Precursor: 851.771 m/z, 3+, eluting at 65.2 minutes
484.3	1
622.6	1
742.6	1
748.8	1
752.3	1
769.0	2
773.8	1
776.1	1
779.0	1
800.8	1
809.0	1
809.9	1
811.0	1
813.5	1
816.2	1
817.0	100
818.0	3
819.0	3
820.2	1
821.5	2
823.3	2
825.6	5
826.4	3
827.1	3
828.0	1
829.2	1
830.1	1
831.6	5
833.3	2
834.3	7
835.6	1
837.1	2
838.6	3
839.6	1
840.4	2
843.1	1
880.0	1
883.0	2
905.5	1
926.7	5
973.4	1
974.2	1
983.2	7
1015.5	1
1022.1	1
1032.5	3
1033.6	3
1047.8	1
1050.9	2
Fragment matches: 983.2 [b19++]
Likeliest peptide: IGDVVLSIDGISAQGM[+57.0215]THLEAQNK - very low, 15% or IGDVVLSIDGISAQGMTH[+57.0215]LEAQNK - very low, 15%
Observed mass: 2552.291 Da

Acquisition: The sample originates from Mus musculus. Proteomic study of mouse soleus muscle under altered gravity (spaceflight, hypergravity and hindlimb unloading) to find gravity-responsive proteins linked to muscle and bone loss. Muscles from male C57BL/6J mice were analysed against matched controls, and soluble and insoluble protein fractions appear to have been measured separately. The sample: strain: C57BL/6J; material: soleus muscle; treatment: hypergravity. Digested with trypsin. Recorded on LTQ Orbitrap Elite. Low-resolution MS/MS; allow 0.5 m/z on fragment masses.